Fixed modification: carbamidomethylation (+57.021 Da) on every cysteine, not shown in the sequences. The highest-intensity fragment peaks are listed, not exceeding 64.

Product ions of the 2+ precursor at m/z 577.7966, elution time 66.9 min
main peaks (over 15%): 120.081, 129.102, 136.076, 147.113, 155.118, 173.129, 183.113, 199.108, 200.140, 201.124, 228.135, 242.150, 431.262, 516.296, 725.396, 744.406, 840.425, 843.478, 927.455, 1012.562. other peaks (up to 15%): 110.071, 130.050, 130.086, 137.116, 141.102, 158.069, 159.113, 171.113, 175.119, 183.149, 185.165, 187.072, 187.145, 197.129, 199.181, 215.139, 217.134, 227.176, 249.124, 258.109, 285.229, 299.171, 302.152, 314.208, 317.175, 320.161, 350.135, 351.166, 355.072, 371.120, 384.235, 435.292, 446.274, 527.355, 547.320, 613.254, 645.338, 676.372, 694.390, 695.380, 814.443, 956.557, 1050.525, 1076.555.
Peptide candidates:
* NISDFFGNLK, 0.99
Chemical formula: C53H79N13O16
Calculated monoisotopic mass: 1153.5768 Da
Precursor mass error: +1.6 ppm
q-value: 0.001
Observed mass: 1153.579 Da
Order not fixed by the main ion series: N1-I2, G7-L9
Fragment matches:
ion	m/z
y1	147.113
y4	431.262
y6	725.396
y7	840.425
y8	927.455
b2	228.135
y1-H2O	129.102
y1-NH3	130.086
a2	200.140
int(SDF)	350.135
imm. F	120.081

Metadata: The digest was prepared with trypsin. The instrument used was Orbitrap Exploris 480.